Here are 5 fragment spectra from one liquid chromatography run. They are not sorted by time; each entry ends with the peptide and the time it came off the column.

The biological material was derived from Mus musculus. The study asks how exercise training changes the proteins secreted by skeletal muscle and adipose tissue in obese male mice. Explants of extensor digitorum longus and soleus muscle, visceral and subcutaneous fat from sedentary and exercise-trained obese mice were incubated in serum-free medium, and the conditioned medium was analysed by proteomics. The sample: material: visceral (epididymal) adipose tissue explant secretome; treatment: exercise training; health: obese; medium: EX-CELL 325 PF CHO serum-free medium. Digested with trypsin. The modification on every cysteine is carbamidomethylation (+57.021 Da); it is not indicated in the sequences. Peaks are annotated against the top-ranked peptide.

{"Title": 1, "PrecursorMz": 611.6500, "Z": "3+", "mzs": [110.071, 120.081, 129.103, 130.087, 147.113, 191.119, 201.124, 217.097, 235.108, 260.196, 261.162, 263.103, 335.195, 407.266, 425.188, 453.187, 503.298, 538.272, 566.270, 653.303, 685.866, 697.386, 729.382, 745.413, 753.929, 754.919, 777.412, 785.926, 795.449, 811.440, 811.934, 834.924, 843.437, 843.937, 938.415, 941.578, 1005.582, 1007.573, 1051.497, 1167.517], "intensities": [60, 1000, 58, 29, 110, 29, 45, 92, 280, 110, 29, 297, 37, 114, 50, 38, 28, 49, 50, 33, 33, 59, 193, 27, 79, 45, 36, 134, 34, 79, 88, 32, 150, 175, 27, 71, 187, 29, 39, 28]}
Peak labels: 147.113 [y1] | 260.196 [y2] | 407.266 [y3] | 795.449 [y7] | 1005.582 [y9] | 503.298 [y9(2+)] | 685.866 [y12(2+)] | 729.382 [y13(2+)] | 785.926 [y14(2+)] | 843.437 [y15(2+)] | 263.103 [b2] | 129.103 [y1-H2O] | 130.087 [y1-NH3] | 941.578 [y9-CH4SO] | 697.386 [y13-CH4SO(2+)] | 753.929 [y14-CH4SO(2+)] | 777.412 [y14-NH3(2+)] | 811.440 [y15-CH4SO(2+)] | 235.108 [a2] | 201.124 [internal LS] | 261.162 [internal IF] | 453.187 [internal SNNH] | 110.071 [H immonium] | 120.081 [F immonium] | 843.937 [y15(2+) 13C]
Peptide: FDLSNNHPLGM(ox)AIFLK (prob. 99%)
Recorded at 66.9 min

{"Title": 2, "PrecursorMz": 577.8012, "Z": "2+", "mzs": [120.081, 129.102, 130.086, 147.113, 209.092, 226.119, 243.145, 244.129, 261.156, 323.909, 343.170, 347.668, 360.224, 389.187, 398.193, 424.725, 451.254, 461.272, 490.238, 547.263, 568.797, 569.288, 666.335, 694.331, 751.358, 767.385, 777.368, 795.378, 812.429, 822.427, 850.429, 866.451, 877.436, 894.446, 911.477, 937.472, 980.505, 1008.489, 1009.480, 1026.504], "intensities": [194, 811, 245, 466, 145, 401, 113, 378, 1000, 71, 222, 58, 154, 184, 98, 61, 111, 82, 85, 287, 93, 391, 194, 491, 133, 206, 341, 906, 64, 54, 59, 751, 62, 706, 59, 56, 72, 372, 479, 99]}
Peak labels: 147.113 [y1] | 261.156 [y2] | 360.224 [y3] | 461.272 [y4] | 812.429 [y7] | 343.170 [b3] | 490.238 [b4] | 547.263 [b5] | 694.331 [b6] | 347.668 [b6(2+)] | 795.378 [b7] | 398.193 [b7(2+)] | 894.446 [b8] | 1008.489 [b9] | 129.102 [y1-H2O] | 130.086 [y1-NH3] | 243.145 [y2-H2O] | 244.129 [y2-NH3] | 777.368 [b7-H2O] | 389.187 [b7-H2O(2+)] | 666.335 [a6] | 767.385 [a7] | 866.451 [a8] | 568.797 [p-H2O(2+)] | 569.288 [p-NH3(2+)] | 120.081 [F immonium]
Peptide: RADFGFTVNK (prob. 99%)
Recorded at 30.3 min

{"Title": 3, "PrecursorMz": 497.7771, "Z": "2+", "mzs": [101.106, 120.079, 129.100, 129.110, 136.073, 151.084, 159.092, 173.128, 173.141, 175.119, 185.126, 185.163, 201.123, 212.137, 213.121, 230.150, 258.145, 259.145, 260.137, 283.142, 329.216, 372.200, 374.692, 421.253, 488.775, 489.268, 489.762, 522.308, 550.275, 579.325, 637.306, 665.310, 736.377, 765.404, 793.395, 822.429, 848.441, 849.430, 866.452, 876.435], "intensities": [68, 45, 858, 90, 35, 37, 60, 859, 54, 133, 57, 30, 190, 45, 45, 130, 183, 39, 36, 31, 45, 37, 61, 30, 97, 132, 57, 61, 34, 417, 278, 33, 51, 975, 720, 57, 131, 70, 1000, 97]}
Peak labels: 175.119 [y1] | 421.253 [y3] | 522.308 [y4] | 579.325 [y5] | 765.404 [y6] | 866.452 [y7] | 230.150 [b2] | 374.692 [y6-NH3(2+)] | 848.441 [y7-H2O] | 849.430 [y7-NH3] | 212.137 [b2-H2O] | 213.121 [b2-NH3] | 101.106 [a1] | 488.775 [p-H2O(2+)] | 489.268 [p-NH3(2+)] | 173.128 [internal TV-CO] | 201.123 [internal TV] | 258.145 [internal GTV] | 120.079 [F immonium] | 159.092 [W immonium]
Peptide: KTWGTVFR (prob. 99%)
Recorded at 27.9 min

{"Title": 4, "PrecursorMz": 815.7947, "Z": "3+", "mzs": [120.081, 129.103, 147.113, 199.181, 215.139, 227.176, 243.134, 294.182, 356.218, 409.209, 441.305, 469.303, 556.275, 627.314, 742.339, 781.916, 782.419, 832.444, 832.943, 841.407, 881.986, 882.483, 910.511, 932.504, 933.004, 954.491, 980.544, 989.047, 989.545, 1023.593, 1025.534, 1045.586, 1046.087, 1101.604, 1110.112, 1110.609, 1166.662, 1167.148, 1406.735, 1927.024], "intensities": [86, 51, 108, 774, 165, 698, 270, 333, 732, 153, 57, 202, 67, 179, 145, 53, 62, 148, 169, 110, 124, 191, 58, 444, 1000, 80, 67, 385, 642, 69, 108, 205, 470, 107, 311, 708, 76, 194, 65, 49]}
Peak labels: 147.113 [y1] | 294.182 [y2] | 409.209 [y3] | 556.275 [y4] | 627.314 [y5] | 742.339 [y6] | 841.407 [y7] | 954.491 [y8] | 1025.534 [y9] | 1406.735 [y13] | 781.916 [y14(2+)] | 832.444 [y15(2+)] | 881.986 [y16(2+)] | 932.504 [y17(2+)] | 989.047 [y18(2+)] | 1045.586 [y19(2+)] | 1110.112 [y20(2+)] | 1166.662 [y21(2+)] | 227.176 [b2] | 356.218 [b3] | 469.303 [b4] | 129.103 [y1-H2O] | 1101.604 [y20-NH3(2+)] | 199.181 [a2] | 441.305 [a4] | 215.139 [internal LT] | 243.134 [internal LE] | 120.081 [F immonium] | 782.419 [y14(2+) 13C] | 832.943 [y15(2+) 13C] | 882.483 [y16(2+) 13C] | 989.545 [y18(2+) 13C] | 1046.087 [y19(2+) 13C] | 1110.609 [y20(2+) 13C]
Peptide: ILELLTVTRPNAVALVDAFDFK (prob. 99%)
Recorded at 73.7 min

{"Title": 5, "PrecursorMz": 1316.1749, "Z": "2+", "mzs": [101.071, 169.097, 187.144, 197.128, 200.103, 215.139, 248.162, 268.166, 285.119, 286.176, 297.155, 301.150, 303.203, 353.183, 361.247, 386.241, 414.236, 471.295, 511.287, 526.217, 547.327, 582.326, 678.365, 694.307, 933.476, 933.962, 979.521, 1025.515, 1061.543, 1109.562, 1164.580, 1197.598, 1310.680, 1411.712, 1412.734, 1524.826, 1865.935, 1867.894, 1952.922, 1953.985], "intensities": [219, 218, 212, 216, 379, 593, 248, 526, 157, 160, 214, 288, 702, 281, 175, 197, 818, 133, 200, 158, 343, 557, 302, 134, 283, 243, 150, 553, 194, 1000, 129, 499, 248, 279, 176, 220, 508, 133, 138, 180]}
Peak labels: 248.162 [y2] | 361.247 [y3] | 547.327 [y4] | 678.365 [y5] | 979.521 [y8] | 1197.598 [y10] | 1310.680 [y11] | 1411.712 [y12] | 1524.826 [y13] | 1865.935 [y16] | 933.476 [y16(2+)] | 1025.515 [y18(2+)] | 1109.562 [y20(2+)] | 215.139 [b2] | 286.176 [b3] | 414.236 [b4] | 511.287 [b5] | 582.326 [b6] | 1953.985 [b19] | 1164.580 [y21-H2O(2+)] | 197.128 [b2-H2O] | 268.166 [b3-H2O] | 187.144 [a2] | 386.241 [a4] | 169.097 [internal PA] | 200.103 [internal AQ] | 297.155 [internal AQP] | 301.150 [internal TAQ] | 353.183 [internal PAPS] | 526.217 [internal PSPED] | 101.071 [Q immonium]
Peptide: LTAQPAPSPEDLTLSMSTIMWLTK (prob. 99%)
Recorded at 75.8 min